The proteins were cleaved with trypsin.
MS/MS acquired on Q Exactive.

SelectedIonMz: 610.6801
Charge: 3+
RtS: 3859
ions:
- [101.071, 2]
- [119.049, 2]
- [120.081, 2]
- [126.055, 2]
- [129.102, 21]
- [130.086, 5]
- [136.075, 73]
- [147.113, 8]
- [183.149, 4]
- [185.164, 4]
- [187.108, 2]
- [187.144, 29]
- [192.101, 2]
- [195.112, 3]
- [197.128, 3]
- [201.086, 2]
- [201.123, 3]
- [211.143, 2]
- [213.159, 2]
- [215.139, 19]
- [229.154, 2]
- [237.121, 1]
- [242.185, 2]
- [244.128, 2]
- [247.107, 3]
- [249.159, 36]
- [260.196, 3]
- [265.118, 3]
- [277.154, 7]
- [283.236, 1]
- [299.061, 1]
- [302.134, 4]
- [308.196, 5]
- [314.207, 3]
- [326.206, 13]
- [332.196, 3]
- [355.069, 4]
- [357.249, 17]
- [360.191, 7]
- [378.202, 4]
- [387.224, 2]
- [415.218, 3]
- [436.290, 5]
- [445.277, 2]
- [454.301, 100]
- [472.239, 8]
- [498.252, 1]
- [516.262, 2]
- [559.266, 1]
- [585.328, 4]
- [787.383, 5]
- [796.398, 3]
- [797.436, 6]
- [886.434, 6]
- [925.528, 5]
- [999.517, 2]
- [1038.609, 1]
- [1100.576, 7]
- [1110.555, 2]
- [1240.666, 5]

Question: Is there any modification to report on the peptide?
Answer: No.

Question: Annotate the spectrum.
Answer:
147.113	y1
260.196	y2
357.249	y3
454.301	y4
797.436	y7
925.528	y8
1038.609	y9
1240.666	y11
277.154	b2
378.202	b3
129.102	y1-H2O
130.086	y1-NH3
242.185	y2-H2O
436.290	y4-H2O
360.191	b3-H2O
249.159	a2
183.149	int PI-CO
185.164	int LV-CO
187.108	int VS
187.144	int TL-CO
195.112	int PP
197.128	int TL-H2O
211.143	int PI
213.159	int LV
215.139	int TL
237.121	int YT-CO
244.128	int KD
247.107	int YT-H2O
265.118	int YT
302.134	int VSD
308.196	int PPI
314.207	int TLV
415.218	int LVSD
472.239	int DIKD
136.075	imm(Y)

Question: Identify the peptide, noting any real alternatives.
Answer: LYTLVSDIKDLDPPIK
Estimated probability: 99%

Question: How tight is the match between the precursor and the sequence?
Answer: Error in ppm: -0.1 (calculated m/z 610.6801).

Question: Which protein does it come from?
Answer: Transcription elongation factor GreA (greA, A0AA87NKW6, Treponema medium), residues 693 to 708.

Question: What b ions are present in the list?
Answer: b2 and b3.

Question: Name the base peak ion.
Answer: That's y4 at m/z 454.301, in other words the last 4 residues (PPIK), charge 1+.